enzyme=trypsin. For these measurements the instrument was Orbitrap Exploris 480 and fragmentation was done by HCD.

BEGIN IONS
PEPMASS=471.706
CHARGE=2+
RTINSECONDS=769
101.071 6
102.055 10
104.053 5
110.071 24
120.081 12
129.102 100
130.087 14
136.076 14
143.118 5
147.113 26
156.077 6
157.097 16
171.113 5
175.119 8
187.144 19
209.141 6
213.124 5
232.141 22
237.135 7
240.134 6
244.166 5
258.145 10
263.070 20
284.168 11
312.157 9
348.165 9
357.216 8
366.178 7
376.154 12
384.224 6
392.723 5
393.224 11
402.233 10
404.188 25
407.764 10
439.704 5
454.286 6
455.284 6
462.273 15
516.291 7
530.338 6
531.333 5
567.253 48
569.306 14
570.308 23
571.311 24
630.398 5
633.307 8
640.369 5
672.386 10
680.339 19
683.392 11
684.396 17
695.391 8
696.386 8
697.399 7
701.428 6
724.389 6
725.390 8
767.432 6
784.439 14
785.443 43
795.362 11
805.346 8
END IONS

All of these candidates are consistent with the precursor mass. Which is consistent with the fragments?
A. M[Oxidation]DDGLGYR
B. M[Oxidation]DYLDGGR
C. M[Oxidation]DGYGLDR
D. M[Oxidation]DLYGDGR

Answer: D, M[Oxidation]DLYGDGR. In terms of matched b and y ions, the counts are 4 for A, 6 for B, 5 for C and 8 for D.

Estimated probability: 0.99
Matched peaks: 567.25 = y5, 404.19 = y4, 232.14 = y2, 263.07 = b2, 680.34 = y6, 136.08 = imm Y, 376.15 = b3, 795.36 = y7, 312.16 = b3-64, 175.12 = y1, 439.70 = precursor-64^2, 104.05 = imm M